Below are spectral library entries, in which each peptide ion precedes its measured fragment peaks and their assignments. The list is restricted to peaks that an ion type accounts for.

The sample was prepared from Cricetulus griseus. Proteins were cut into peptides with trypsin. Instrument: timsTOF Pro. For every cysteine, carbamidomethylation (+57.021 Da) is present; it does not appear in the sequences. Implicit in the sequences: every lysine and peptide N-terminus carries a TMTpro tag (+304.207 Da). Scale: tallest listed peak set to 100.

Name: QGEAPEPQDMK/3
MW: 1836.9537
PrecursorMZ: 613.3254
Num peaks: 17
341.145 13 int. PQD
433.274 12 b1
451.325 18 y1
490.294 9 b2
582.364 15 y2
591.342 18 a3
619.336 72 b3
662.380 23 a4
690.375 100 b4
697.387 31 y3
787.420 4 b5
807.431 7 y4-H2O
808.425 22 y4-NH3
825.445 18 y4
888.470 12 a6
916.472 22 b6
922.498 14 y5
Confidence: 99%

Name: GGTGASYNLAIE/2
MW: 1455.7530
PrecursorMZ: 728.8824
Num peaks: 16
136.077 100 immonium Y
137.082 3 immonium Y 13C
391.200 2 int. YNL
520.304 5 b3
577.325 10 b4
648.359 28 b5
717.386 26 b6-H2O
735.391 32 b6
870.464 5 a7
880.446 11 y8
898.458 7 b7
994.489 2 b8-H2O
1012.501 27 b8
1097.590 5 a9
1125.586 13 b9
1196.622 2 b10
Confidence: 99%

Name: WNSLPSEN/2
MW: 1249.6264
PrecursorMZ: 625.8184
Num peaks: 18
159.093 10 immonium W
244.090 3 y2-H2O
332.107 1 y3-NH3
349.136 2 y3
428.174 3 y4-H2O
446.188 23 y4
463.300 9 a1
491.292 16 b1
542.242 1 y5-NH3
577.348 5 a2
605.334 37 b2
664.372 26 a3
674.357 29 b3-H2O
692.368 100 b3
777.454 28 a4
787.437 12 b4-H2O
805.451 33 b4
989.547 2 b6
Confidence: 99%